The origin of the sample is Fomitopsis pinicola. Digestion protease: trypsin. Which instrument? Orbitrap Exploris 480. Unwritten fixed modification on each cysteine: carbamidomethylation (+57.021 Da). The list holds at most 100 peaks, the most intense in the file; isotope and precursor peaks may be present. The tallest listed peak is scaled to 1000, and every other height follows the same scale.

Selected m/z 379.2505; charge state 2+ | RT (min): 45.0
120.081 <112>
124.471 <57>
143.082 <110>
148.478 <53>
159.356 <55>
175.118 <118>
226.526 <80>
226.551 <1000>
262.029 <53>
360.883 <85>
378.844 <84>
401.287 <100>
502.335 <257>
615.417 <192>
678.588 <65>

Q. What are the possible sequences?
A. AALTLLR
Reliability: 0.99

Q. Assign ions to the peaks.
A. 175.118 [y1]; 401.287 [y3]; 502.335 [y4]; 615.417 [y5]; 143.082 [b2]

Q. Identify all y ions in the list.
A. y1, y3, y4 and y5.

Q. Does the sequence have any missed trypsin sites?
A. Missed sites: 0.

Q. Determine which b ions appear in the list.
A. b2.